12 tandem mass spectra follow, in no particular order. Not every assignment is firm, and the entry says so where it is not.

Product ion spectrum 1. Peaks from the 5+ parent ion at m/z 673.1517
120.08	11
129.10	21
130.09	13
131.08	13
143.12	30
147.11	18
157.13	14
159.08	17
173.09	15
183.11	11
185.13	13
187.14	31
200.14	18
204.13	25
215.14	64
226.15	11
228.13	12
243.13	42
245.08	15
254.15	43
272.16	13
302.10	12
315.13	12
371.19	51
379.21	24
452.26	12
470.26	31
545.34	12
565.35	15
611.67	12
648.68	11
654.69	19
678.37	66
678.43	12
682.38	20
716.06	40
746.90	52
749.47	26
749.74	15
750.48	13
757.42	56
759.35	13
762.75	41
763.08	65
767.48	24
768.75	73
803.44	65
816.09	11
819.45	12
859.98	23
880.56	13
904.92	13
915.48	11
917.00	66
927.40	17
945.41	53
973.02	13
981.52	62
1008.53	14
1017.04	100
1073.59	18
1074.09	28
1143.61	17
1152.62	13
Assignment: LEQVSSDEGIGTLAENLLEALREHPDVNK(cam)K
Conf.: likely, 65%
Alternative assignments: LEQVSSDEGIGTLAENLLEALREHPD(cam)VNKK (unlikely, 5%); none of these (unlikely, 30%)
The fragments leave the site open.
Peak identities for the first candidate: {"y(1)-H2O": 129.10, "y(1)-NH3": 130.09, "internal GT-CO": 131.08, "y(1)": 147.11, "internal LA-CO": 157.13, "internal GT": 159.08, "internal LA": 185.13, "internal QV-CO": 200.14, "a(2)": 215.14, "internal QV": 228.13, "b(2)": 243.13, "internal DE": 245.08, "internal IGT-H2O": 254.15, "internal IGT": 272.16, "internal DEG": 302.10, "internal AEN": 315.13, "b(3)": 371.19, "y(6)^2": 379.21, "b(4)": 470.26, "y(4)": 545.34, "y(15)^3": 611.67, "y(16)^3": 654.69, "y(17)^3": 678.37, "y(11)^2": 682.38, "y(18)^3": 716.06, "y(12)^2": 746.90, "y(19)^3": 749.74, "y(6)": 757.42, "b(7)": 759.35, "y(20)^3": 768.75, "y(13)^2": 803.44, "y(14)^2": 859.98, "y(15)^2": 917.00, "b(9)-H2O": 927.40, "b(9)": 945.41, "y(16)-NH3^2": 973.02, "y(16)^2": 981.52, "y(17)-NH3^2": 1008.53, "y(17)^2": 1017.04, "y(18)^2": 1073.59, "y(18)^2 13C": 1074.09, "y(20)-H2O^2": 1143.61, "y(20)^2": 1152.62}

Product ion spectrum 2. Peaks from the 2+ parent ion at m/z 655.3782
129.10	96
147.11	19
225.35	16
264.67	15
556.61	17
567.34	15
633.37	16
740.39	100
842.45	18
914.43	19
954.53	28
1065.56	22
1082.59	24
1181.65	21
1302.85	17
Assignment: KVQLTPGQT(-h2o)EVK
Conf.: unlikely, 25%
Alternative assignments: KVQLTPGQTE(-h2o)VK (unlikely, 10%); none of these (likely, 65%)
The fragments leave the site open.
Peak identities for the first candidate: {"y(1)-H2O": 129.10, "y(1)": 147.11, "y(7)": 740.39, "y(9)": 954.53, "y(10)-NH3": 1065.56, "y(10)": 1082.59, "y(11)": 1181.65}

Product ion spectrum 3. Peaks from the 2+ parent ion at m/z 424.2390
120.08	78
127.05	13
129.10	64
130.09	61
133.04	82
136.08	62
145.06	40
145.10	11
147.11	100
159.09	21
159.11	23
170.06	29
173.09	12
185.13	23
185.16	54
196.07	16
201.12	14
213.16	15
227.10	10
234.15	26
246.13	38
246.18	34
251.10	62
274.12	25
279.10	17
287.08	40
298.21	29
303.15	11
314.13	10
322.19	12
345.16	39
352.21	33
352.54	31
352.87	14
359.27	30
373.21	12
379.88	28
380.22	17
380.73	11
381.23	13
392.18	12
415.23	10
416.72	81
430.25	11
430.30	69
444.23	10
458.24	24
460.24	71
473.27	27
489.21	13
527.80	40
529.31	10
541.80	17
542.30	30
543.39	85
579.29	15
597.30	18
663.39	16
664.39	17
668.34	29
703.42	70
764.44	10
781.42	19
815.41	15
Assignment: GSC(cam)LALVK
Conf.: confident, 99%
Monoisotopic mass: 846.4633 Da | Precursor error: +0.1 ppm | Cleavage: one end was not made by the enzyme
Peak identities: {"b(2)-H2O": 127.05, "y(1)-H2O": 129.10, "y(1)-NH3": 130.09, "immonium C(cam)": 133.04, "b(2)": 145.06, "y(1)": 147.11, "y(2)": 246.18, "b(3)-H2O": 287.08, "internal LAL": 298.21, "internal C(cam)LA": 345.16, "y(3)": 359.27, "precursor-H2O^2": 415.23, "y(4)": 430.30, "internal C(cam)LAL": 458.24, "b(5)": 489.21, "y(5)": 543.39, "y(6)": 703.42}

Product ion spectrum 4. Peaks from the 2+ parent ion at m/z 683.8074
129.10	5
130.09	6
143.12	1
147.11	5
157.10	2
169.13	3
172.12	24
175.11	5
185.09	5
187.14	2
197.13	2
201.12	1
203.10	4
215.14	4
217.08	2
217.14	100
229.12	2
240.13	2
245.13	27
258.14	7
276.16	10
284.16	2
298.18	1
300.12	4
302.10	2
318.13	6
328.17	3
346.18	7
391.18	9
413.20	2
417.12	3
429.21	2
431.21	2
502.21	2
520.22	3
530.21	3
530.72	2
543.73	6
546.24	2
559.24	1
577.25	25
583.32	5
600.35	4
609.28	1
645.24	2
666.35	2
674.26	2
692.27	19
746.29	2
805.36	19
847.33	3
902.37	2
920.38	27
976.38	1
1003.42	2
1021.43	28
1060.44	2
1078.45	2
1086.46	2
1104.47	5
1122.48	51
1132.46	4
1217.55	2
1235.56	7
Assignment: MLTTDLDGEDEK
Conf.: confident, 99%
Monoisotopic mass: 1365.5970 Da | Precursor error: +2.4 ppm | Cleavage: one end was not made by the enzyme
Peak identities: {"y(1)-H2O": 129.10, "y(1)-NH3": 130.09, "y(1)": 147.11, "internal TT-CO": 175.11, "internal TT-H2O": 185.09, "internal LT-CO": 187.14, "internal LT-H2O": 197.13, "internal DL-CO": 201.12, "internal TT": 203.10, "internal LT": 215.14, "internal TD": 217.08, "a(2)": 217.14, "internal DL": 229.12, "b(2)": 245.13, "y(2)-H2O": 258.14, "y(2)": 276.16, "internal TTD-H2O": 300.12, "internal DGE": 302.10, "internal TTD": 318.13, "b(3)-H2O": 328.17, "b(3)": 346.18, "y(3)": 391.18, "internal DGED": 417.12, "b(4)-H2O": 429.21, "internal LTTD": 431.21, "y(4)-H2O": 502.21, "y(4)": 520.22, "y(5)-H2O": 559.24, "y(5)": 577.25, "y(11)-H2O^2": 609.28, "y(6)-H2O": 674.26, "y(6)": 692.27, "y(7)": 805.36, "y(8)-H2O": 902.37, "y(8)": 920.38, "y(9)-H2O": 1003.42, "y(9)": 1021.43, "y(10)-H2O": 1104.47, "y(10)": 1122.48, "y(11)-H2O": 1217.55, "y(11)": 1235.56}

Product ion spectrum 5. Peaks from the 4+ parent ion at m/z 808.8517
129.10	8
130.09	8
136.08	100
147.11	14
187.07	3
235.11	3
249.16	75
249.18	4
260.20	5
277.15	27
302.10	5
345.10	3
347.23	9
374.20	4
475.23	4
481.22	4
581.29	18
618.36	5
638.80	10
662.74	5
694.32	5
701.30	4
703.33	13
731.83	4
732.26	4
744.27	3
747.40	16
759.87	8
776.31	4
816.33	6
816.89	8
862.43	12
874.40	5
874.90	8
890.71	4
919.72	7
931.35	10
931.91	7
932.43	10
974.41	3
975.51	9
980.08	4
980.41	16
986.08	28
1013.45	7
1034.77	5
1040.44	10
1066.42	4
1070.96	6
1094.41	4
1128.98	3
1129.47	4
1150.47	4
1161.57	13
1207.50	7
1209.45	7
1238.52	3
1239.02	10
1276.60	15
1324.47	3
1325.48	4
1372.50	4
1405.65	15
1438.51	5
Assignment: LYAQSH(cam)GYDDYDDNLEDGEIDERDSLK
Conf.: possible, 60%
Alternative assignments: LYAQSHGYD(cam)DYDDNLEDGEIDERDSLK (unlikely, 10%); none of these (unlikely, 30%)
The fragments leave the site open.
Peak identities for the first candidate: {"y(1)-H2O": 129.10, "y(1)-NH3": 130.09, "immonium Y": 136.08, "y(1)": 147.11, "internal GE": 187.07, "internal YA": 235.11, "a(2)": 249.16, "y(2)": 260.20, "b(2)": 277.15, "internal EDG": 302.10, "internal DDN": 345.10, "y(3)": 347.23, "y(6)^2": 374.20, "internal AQSH(cam)": 481.22, "y(10)^2": 581.29, "y(5)": 618.36, "y(11)^2": 638.80, "y(12)-H2O^2": 694.32, "y(12)^2": 703.33, "y(6)": 747.40, "y(13)^2": 759.87, "y(14)^2": 816.89, "y(7)": 862.43, "y(15)^2": 874.40, "y(15)^2 13C": 874.90, "y(22)^3": 890.71, "y(23)^3": 919.72, "y(16)^2": 931.91, "y(8)": 975.51, "y(25)^3": 986.08, "y(17)^2": 1013.45, "y(26)^3": 1040.44, "y(18)^2": 1070.96, "y(10)": 1161.57, "b(10)": 1207.50, "y(21)^2": 1238.52, "y(21)^2 13C": 1239.02, "y(11)": 1276.60, "y(12)": 1405.65}

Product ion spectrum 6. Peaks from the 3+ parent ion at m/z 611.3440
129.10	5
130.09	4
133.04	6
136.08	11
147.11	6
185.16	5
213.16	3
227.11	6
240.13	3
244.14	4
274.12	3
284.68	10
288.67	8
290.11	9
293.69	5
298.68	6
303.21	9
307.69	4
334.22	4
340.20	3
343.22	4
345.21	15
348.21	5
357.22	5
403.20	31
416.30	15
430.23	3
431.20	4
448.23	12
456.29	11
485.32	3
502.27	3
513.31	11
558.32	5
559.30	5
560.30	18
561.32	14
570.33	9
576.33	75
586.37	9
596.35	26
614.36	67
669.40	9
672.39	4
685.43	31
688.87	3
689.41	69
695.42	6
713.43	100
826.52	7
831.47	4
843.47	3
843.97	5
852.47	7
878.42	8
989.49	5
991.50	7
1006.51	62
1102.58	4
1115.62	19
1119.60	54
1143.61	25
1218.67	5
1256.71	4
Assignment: SRLVGTVLN(-nh3)GYLC(cam)LRK
Conf.: likely, 75%
Alternative assignments: none of these (unlikely, 25%)
Peak identities: {"y(1)-H2O": 129.10, "y(1)-NH3": 130.09, "immonium C(cam)": 133.04, "immonium Y": 136.08, "y(1)": 147.11, "internal LV-CO": 185.16, "internal LV": 213.16, "b(2)-NH3": 227.11, "b(2)": 244.14, "internal LC(cam)": 274.12, "y(4)^2": 288.67, "b(6)-H2O^2": 298.68, "y(2)": 303.21, "b(6)^2": 307.69, "b(3)-NH3": 340.20, "y(5)^2": 345.21, "b(7)-H2O^2": 348.21, "b(3)": 357.22, "y(3)": 416.30, "internal C(cam)LR": 430.23, "internal LN(-nh3)GY": 431.20, "b(4)": 456.29, "a(5)": 485.32, "b(5)": 513.31, "y(4)-H2O": 558.32, "y(4)-NH3": 559.30, "y(9)^2": 560.30, "y(4)": 576.33, "a(6)": 586.37, "b(6)-H2O": 596.35, "b(6)": 614.36, "y(5)-NH3": 672.39, "a(7)": 685.43, "y(12)^2": 688.87, "y(5)": 689.41, "b(7)-H2O": 695.42, "b(7)": 713.43, "b(8)": 826.52, "b(15)^2": 843.47, "b(15)^2 13C": 843.97, "y(6)": 852.47, "y(8)-NH3": 989.49, "y(8)": 1006.51, "y(9)-NH3": 1102.58, "a(11)": 1115.62, "y(9)": 1119.60, "b(11)": 1143.61, "y(10)": 1218.67, "b(12)": 1256.71}

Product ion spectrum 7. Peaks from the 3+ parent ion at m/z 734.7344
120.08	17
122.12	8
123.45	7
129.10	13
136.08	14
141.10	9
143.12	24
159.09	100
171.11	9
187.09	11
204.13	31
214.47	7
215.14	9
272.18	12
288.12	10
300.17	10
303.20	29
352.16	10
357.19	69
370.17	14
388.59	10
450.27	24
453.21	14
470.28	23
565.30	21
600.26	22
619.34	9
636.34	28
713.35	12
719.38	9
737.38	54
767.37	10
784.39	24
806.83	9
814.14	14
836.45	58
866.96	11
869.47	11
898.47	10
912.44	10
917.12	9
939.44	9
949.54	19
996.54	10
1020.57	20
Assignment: unknown

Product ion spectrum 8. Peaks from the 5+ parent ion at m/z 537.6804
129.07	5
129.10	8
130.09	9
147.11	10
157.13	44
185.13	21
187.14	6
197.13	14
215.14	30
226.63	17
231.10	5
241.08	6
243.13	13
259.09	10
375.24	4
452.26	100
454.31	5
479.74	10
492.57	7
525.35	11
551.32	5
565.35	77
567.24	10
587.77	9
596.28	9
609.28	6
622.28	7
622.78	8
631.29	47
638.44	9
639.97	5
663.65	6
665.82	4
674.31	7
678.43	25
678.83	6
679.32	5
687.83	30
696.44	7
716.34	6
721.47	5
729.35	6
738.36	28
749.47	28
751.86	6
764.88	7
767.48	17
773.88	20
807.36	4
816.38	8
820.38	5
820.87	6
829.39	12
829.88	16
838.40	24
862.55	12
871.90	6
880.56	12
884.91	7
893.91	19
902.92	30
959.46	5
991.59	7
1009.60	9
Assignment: EIARLLALEEATLSTDLQQGYALK + a calcium ion in place of two protons (+37.947 Da) (site open)
Conf.: probable, 90%
Peak identities: {"y(1)-H2O": 129.10, "y(1)-NH3": 130.09, "y(1)": 147.11, "internal IA-CO": 157.13, "internal IA": 185.13, "a(2)": 215.14, "b(4)-H2O^2": 226.63, "internal EE-CO": 231.10, "internal EE-H2O": 241.08, "b(2)": 243.13, "internal EE": 259.09, "b(7)-H2O^2": 375.24, "b(4)-H2O": 452.26, "internal IARL": 454.31, "y(5)": 551.32, "b(5)-H2O": 565.35, "y(10)^2": 587.77, "y(11)-H2O^2": 622.28, "y(11)-H2O^2 13C": 622.78, "y(11)^2": 631.29, "b(6)-H2O": 678.43, "y(12)-H2O^2": 678.83, "y(12)-NH3^2": 679.32, "y(12)^2": 687.83, "b(6)": 696.44, "y(13)-H2O^2": 729.35, "y(13)^2": 738.36, "b(7)-H2O": 749.47, "b(7)": 767.48, "y(14)^2": 773.88, "y(15)-H2O^2": 829.39, "y(15)-NH3^2": 829.88, "y(15)^2": 838.40, "b(8)-H2O": 862.55, "b(8)": 880.56, "y(16)-H2O^2": 893.91, "y(16)^2": 902.92, "y(17)^2": 959.46, "b(9)-H2O": 991.59, "b(9)": 1009.60}

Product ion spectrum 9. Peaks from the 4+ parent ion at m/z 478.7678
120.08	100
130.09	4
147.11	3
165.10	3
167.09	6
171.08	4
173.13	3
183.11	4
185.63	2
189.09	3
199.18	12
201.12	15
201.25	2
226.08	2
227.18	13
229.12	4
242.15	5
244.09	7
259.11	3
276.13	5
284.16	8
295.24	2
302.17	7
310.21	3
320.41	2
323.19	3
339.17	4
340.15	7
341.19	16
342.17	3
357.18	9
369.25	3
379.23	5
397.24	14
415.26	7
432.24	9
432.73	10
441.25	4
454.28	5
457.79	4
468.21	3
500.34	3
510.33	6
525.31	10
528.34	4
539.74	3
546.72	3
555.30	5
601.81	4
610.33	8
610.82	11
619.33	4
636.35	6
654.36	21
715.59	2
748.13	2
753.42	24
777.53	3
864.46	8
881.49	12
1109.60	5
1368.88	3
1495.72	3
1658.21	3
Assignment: LLTSLFQDLQVEALH(cam)K
Conf.: probable, 90%
Monoisotopic mass: 1911.0466 Da | Precursor error: -2.3 ppm
Peak identities: {"immonium F": 120.08, "y(1)-NH3": 130.09, "y(1)": 147.11, "internal TS-H2O": 171.08, "internal SL-CO": 173.13, "internal SL-H2O": 183.11, "internal TS": 189.09, "a(2)": 199.18, "internal SL": 201.12, "b(2)": 227.18, "internal DL": 229.12, "internal LQ": 242.15, "internal QD": 244.09, "internal FQ": 276.13, "internal LTS-H2O": 284.16, "internal LTS": 302.17, "b(3)-H2O": 310.21, "y(2)-H2O": 323.19, "y(2)": 341.19, "internal QDL": 357.18, "b(4)-H2O": 397.24, "b(4)": 415.26, "y(7)-H2O^2": 432.24, "y(7)-NH3^2": 432.73, "y(7)^2": 441.25, "y(3)": 454.28, "a(5)": 500.34, "b(5)-H2O": 510.33, "y(4)": 525.31, "b(5)": 528.34, "y(9)^2": 555.30, "y(10)-H2O^2": 610.33, "y(10)-NH3^2": 610.82, "y(10)^2": 619.33, "y(5)-H2O": 636.35, "y(5)": 654.36, "y(6)": 753.42, "y(7)-NH3": 864.46, "y(7)": 881.49, "y(9)": 1109.60}

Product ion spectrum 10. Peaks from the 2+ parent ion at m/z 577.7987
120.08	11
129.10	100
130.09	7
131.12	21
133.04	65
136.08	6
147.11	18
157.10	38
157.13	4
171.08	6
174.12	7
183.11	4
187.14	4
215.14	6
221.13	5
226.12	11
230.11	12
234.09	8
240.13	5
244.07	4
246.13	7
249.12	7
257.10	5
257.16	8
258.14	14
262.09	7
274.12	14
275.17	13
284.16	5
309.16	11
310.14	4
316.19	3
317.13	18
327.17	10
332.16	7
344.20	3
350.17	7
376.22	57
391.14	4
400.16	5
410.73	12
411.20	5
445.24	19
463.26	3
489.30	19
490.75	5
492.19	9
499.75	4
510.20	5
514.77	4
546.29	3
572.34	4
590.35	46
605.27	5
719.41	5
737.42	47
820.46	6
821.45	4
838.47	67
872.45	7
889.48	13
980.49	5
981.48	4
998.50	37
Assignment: (carb)-LC(cam)TFTITQK
Conf.: probable, 85%
Alternative assignments: none of these (unlikely, 15%)
Monoisotopic mass: 1153.5801 Da | Precursor error: +2.3 ppm
Peak identities: {"immonium F": 120.08, "a(1)": 129.10, "y(1)-NH3": 130.09, "immonium C(cam)": 133.04, "y(1)": 147.11, "b(1)": 157.10, "internal TI-CO": 187.14, "internal TI": 215.14, "internal TF-CO": 221.13, "internal TQ": 230.11, "internal C(cam)T-CO": 234.09, "internal C(cam)T-H2O": 244.07, "internal TF": 249.12, "y(2)-H2O": 257.16, "y(2)-NH3": 258.14, "internal C(cam)T": 262.09, "y(2)": 275.17, "internal TIT": 316.19, "b(2)": 317.13, "internal TFT-H2O": 332.16, "internal TFT": 350.17, "y(3)": 376.22, "b(3)-H2O": 400.16, "y(7)-H2O^2": 410.73, "internal TFTI": 463.26, "y(4)": 489.30, "y(8)-H2O^2": 490.75, "y(8)^2": 499.75, "internal C(cam)TFT": 510.20, "y(5)-H2O": 572.34, "y(5)": 590.35, "y(6)-H2O": 719.41, "y(6)": 737.42, "y(7)-H2O": 820.46, "y(7)": 838.47, "y(8)-H2O": 980.49, "y(8)-NH3": 981.48, "y(8)": 998.50}

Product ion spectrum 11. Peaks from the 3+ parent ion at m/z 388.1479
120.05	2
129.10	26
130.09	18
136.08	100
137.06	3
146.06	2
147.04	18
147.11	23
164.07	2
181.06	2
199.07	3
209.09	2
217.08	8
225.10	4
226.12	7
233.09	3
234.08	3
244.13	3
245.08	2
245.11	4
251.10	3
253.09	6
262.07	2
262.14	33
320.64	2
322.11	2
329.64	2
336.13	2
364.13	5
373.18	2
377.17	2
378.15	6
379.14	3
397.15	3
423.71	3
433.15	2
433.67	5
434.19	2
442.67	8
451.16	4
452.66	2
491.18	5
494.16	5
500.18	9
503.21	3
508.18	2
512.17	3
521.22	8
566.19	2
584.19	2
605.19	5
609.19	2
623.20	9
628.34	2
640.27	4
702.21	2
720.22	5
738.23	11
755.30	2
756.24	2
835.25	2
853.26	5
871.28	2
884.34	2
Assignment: not identified

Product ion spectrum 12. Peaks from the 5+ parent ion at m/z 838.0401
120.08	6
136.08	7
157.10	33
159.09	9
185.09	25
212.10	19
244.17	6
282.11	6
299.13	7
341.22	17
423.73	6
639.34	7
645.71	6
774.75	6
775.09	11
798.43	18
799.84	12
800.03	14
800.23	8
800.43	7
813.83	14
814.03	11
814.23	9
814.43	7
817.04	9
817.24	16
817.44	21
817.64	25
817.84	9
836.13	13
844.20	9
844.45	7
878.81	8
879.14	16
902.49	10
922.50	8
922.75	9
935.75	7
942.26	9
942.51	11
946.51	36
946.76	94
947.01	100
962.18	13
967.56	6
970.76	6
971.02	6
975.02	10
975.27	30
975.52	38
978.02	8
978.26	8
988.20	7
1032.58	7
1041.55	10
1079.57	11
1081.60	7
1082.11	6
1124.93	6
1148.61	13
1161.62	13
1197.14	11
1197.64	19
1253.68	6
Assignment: SPNPSLLH(cam)LC(cam)GSLAQLAC(cam)VEPVRLQAWLTRMTTSPPK
Conf.: unlikely, 10%
Alternative assignments: SPNPSLLHLC(cam)GSLAQLAC(cam)VE(cam)PVRLQAWLTRMTTSPPK (unlikely, 10%); SPNPSLLHLC(cam)GSLAQLAC(cam)VEPVRLQAWLTRM(cam)TTSPPK (unlikely, 10%); none of these (likely, 70%)
The fragments leave the site open.
Peak identities for the first candidate: {"a(2)": 157.10, "immonium W": 159.09, "b(2)": 185.09, "y(2)": 244.17, "b(3)-NH3": 282.11, "b(3)": 299.13, "y(3)": 341.22, "y(21)^3": 814.43, "y(31)^3": 1197.64}

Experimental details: Enzyme used for proteolysis: trypsin. MS/MS on Orbitrap Exploris 480, fragmentation by HCD.